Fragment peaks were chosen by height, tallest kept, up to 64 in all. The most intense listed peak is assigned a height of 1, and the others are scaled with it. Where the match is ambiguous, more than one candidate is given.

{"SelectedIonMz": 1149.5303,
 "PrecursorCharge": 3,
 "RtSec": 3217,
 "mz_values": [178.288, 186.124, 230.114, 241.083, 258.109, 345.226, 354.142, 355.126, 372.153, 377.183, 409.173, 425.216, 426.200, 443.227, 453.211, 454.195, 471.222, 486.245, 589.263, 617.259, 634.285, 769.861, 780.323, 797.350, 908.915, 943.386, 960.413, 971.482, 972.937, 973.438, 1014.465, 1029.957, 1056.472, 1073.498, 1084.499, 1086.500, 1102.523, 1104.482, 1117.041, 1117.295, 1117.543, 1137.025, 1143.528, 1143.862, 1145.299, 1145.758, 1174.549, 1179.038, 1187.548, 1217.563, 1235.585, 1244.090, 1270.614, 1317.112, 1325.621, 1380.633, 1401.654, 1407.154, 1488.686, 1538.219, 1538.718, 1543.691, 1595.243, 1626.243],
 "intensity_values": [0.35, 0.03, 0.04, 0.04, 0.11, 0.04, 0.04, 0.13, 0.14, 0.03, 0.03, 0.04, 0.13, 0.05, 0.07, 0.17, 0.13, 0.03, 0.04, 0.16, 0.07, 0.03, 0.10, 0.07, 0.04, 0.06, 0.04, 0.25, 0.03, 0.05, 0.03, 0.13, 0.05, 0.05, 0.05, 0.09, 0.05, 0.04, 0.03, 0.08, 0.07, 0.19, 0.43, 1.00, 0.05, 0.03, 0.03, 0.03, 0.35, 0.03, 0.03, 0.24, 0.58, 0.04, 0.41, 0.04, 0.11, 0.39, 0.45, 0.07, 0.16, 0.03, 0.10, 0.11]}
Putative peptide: QENVYYYITTLNENYHMPAMPEGAE(+14.02)EGIR
Reliability: doubtful
Could also be: QENVYYYITTLNENYHMPAMPE(+14.02)GAEEGIR, doubtful; QENVYYYITTLNENYHMPAMPEGAEE(+14.02)GIR, doubtful
The peaks do not settle the modification site.
Protein: Pyruvate dehydrogenase E1 component (aceE, P0AFG9)
Measured neutral mass: 3445.569 Da
Peak assignments for the leading candidate:
ion	m/z
y(3)	345.226
y(9)	971.482
y(9)++	486.245
y(10)	1102.523
y(12)	1270.614
y(13)	1401.654
y(14)	1538.718
y(14)++	769.861
y(17)++	972.937
y(18)++	1029.957
y(19)++	1086.500
y(20)++	1137.025
y(21)++	1187.548
y(22)++	1244.090
y(23)++	1325.621
y(24)++	1407.154
y(25)++	1488.686
y(26)++	1538.219
y(27)++	1595.243
b(2)	258.109
b(3)	372.153
b(4)	471.222
b(5)	634.285
b(6)	797.350
b(7)	960.413
b(8)	1073.498
b(9)	1174.549
y(21)-NH3++	1179.038
y(22)-NH3++	1235.585
y(23)-NH3++	1317.112
b(2)-NH3	241.083
b(3)-H2O	354.142
b(3)-NH3	355.126
b(4)-H2O	453.211
b(4)-NH3	454.195
b(5)-NH3	617.259
b(6)-NH3	780.323
b(7)-NH3	943.386
b(8)-NH3	1056.472
b(16)-H2O++	1014.465
a(2)	230.114
a(4)	443.227
precursor-H2O+++	1143.528
precursor-NH3+++	1143.862
internal NVY	377.183
internal VYYY	589.263
y(17)++ M+1	973.438

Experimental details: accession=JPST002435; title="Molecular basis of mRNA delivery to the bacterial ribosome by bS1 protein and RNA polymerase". The sample was obtained from Escherichia coli. Recorded for this sample: fraction: peptide SEC fraction 6. Protease used: trypsin. Note that the data were acquired on Orbitrap Fusion Lumos with HCD fragmentation.